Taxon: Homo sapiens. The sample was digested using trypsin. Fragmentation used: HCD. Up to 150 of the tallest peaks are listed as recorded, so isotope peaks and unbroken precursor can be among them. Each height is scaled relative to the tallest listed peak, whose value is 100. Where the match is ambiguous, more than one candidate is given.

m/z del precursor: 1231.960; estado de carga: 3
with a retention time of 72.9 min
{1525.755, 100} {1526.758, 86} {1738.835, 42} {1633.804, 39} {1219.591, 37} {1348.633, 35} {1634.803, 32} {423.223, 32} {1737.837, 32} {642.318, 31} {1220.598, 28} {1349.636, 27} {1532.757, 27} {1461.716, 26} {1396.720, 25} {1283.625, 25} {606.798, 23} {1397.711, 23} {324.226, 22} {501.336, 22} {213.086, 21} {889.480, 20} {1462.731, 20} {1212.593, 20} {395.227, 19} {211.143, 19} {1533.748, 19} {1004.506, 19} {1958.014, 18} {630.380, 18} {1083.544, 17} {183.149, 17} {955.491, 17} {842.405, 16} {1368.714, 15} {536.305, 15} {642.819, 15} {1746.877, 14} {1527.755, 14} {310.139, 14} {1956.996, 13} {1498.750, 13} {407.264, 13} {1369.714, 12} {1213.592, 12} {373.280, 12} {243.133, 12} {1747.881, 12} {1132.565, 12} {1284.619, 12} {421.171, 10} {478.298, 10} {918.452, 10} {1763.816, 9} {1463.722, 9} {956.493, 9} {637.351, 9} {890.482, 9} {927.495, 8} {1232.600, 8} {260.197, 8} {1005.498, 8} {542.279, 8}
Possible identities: {"LGRDQGSQLQEALEPDPLLTALESQDC[Carbamidomethyl]VEQLLK": 0.99}
Monoisotopic mass: 3692.8567 Da
Bond coverage: 21 of 32
Protein match: Serine/threonine-protein phosphatase 6 regulatory subunit 2 (PPP6R2, O75170)
Organism: Homo sapiens
Order not fixed by the main ion series: L1-Q8, P15-D16, P17-L18, C27-V28, L32-K33
Fragment assignments: internal PL-CO 183.149; internal PL 211.143; internal PD 213.086; internal LE 243.133; y2 260.197; internal PDP 310.139; internal PLL 324.226; y3 373.280; internal PDPL 423.223; y4 501.336; internal PDPLL 536.305; b10^2 542.279; b11^2 606.798; y5 630.380; internal PDPLLT 637.351; b12^2 642.318; b12^2 M+1 642.819; b8 842.405; y7 889.480; y7 M+1 890.482; a9 927.495; b9 955.491; b9 M+1 956.493; y8 1004.506; b10 1083.544; y9 1132.565; b11 1212.593; b11 M+1 1213.592; y10 1219.591; y10 M+1 1220.598; b12 1283.625; b12 M+1 1284.619; y11 1348.633; y11 M+1 1349.636; a13 1368.714; a13 M+1 1369.714; b13 1396.720; y12 1461.716; y12 M+1 1462.731; y12 M+2 1463.722; b14 1525.755; b14 M+1 1526.758; b14 M+2 1527.755; y13 1532.757; y13 M+1 1533.748; y14 1633.804; y14 M+1 1634.803; b16 1737.837; b16 M+1 1738.835; y15 1746.877; y15 M+1 1747.881; y17 1956.996; y17 M+1 1958.014